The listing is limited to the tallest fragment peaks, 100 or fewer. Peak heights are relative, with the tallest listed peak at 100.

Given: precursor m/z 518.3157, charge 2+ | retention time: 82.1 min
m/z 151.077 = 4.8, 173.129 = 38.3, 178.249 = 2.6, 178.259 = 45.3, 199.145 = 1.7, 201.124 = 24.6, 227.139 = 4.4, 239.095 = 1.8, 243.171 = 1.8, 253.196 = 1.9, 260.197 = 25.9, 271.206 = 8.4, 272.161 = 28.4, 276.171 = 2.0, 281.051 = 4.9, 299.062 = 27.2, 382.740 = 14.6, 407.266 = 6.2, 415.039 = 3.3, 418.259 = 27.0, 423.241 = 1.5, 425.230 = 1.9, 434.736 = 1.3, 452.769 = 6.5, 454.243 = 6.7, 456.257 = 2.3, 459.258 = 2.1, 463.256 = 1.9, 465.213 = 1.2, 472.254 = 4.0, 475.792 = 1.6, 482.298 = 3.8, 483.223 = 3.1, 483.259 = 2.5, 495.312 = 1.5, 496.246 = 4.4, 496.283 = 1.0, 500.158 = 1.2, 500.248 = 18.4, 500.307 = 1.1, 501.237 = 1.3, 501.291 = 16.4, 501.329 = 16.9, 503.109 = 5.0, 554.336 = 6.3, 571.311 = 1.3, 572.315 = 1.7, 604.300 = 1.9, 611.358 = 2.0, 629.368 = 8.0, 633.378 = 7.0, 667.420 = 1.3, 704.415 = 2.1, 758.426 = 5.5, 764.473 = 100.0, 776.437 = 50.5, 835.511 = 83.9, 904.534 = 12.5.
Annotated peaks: 260.20 y2 +KL, 407.27 y3 +F, 554.34 y4 +F, 667.42 y5 +L, 764.47 y6 +P, 382.74 y6^2+, 835.51 y7 +A, 418.26 y7^2+, 201.12 b2 +SL, 272.16 b3 +A, 482.30 b5 +PL, 629.37 b6 +F, 776.44 b7 +F, 904.53 b8 +K, 452.77 b8^2+, 243.17 y2-NH3, 611.36 b6-H2O, 758.43 b7-H2O, 173.13 a2, 276.17 int FK, 423.24 int FFK, 633.38 int PLFFK
ID: SLAPLFFKL (0.99)
PTMs: none
Chemical formula: C53H82N10O11
Protein match: AP-3 complex subunit delta-1 (AP3D1, O14617)
Residues: 220-228
Organism: Homo sapiens
Measured neutral mass: 1034.617 Da

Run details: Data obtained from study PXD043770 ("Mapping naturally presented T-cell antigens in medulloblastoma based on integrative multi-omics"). Origin (species): Homo sapiens. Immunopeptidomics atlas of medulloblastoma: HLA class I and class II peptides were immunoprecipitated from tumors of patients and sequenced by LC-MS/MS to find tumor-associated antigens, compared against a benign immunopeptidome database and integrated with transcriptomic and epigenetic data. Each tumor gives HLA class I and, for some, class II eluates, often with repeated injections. Sample conditions: material: brain tumor tissue; clinical group: medulloblastoma; extract: HLA class I immunoprecipitation (W6/32). No protease step here; the peptides were measured undigested. Peptides were fragmented with CID and the spectra were recorded on Orbitrap Fusion Lumos.